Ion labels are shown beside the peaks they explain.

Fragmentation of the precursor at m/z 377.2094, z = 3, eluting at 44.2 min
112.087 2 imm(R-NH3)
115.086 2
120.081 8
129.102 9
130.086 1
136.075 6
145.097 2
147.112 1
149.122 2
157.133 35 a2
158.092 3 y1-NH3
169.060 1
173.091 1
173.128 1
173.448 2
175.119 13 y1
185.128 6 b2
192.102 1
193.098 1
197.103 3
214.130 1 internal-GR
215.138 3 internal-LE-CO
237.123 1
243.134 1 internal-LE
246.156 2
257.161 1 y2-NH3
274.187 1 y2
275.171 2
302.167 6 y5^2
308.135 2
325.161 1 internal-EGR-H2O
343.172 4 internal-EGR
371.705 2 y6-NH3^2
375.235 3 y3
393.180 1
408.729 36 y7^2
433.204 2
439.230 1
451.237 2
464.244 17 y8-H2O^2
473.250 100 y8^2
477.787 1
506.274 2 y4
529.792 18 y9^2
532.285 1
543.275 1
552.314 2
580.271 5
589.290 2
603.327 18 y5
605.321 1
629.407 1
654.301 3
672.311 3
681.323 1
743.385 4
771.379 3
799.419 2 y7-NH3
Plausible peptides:
* ALEGRPMTVR (99%)
Monoisotopic mass: 1128.6074 Da; Matched intensity: 77%; Bonds covered: 8 of 9; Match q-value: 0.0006

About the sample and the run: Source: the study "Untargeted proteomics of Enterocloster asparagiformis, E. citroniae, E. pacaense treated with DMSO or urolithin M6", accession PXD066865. Sample details: material: cell lysate; treatment: vehicle (DMSO); time: 4 h. The proteins underwent trypsin digestion. MS/MS acquired on Orbitrap Fusion.